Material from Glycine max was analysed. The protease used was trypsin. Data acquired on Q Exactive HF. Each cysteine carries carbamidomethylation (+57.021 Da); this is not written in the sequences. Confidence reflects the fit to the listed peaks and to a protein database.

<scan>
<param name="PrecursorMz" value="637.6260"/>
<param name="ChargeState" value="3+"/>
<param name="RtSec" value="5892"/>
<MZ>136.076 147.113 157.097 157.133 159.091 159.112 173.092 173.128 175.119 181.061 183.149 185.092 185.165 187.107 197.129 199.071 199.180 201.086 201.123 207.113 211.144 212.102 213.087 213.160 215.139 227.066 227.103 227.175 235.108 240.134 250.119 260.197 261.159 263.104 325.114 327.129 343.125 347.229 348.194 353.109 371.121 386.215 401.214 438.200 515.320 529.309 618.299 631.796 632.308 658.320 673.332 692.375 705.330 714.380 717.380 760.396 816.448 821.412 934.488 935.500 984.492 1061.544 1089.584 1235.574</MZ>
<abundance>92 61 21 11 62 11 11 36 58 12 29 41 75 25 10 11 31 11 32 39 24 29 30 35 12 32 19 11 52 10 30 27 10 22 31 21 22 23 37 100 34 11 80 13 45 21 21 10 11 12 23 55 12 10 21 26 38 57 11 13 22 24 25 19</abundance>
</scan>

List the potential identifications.
#1 DPNYWDDALEYKPER 99%

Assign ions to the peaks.
136.08: imm(Y); 159.09: imm(W); 175.12: y1; 185.09: a2; 213.09: b2; 327.13: b3; 401.21: y3; 529.31: y4; 618.30: y10^2; 692.38: y5; 821.41: y6

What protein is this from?
Beta-amyrin 24-hydroxylase (CYP93E1, Q9XHC6), residues 406 to 420.

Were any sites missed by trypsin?
Count: 0.